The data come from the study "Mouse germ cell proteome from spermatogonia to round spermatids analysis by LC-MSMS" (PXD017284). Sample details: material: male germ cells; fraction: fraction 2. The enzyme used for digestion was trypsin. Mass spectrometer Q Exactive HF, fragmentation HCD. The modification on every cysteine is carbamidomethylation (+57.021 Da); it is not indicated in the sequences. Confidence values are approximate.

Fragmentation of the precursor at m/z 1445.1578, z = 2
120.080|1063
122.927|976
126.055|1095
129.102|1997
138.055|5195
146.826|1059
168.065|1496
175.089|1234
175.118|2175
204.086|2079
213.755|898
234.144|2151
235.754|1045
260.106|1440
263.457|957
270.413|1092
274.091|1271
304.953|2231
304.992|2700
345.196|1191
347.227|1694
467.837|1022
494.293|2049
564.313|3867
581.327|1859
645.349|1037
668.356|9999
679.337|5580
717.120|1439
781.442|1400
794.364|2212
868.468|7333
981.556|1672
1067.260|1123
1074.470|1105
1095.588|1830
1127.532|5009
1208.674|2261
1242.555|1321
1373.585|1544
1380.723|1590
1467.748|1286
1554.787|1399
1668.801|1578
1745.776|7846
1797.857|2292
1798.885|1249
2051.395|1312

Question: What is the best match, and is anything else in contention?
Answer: GNDTDSGTGSTVENSSGDLNLSISSFLSK
Match confidence: 99%

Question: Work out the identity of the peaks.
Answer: y(6) 668.356; y(8) 868.468; y(17) 1797.857; y(11) 1208.674; y(2) 234.144; y(4) 494.293; y(1)-H2O 129.102; y(5) 581.327; y(10) 1095.588; y(3) 347.227; y(9) 981.556; y(13) 1380.723; y(16) 1668.801; y(7) 781.442; y(15) 1554.787; y(14) 1467.748; imm. F 120.080

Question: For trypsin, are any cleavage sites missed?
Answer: None were missed.

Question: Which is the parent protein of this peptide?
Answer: STE20-like serine/threonine-protein kinase (Slk, O54988), residues 743 to 771.

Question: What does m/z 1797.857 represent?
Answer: You are looking at y(17) at m/z 1797.857, which corresponds to the last 17 residues (ENSSGDLNLSISSFLSK), charge 1+.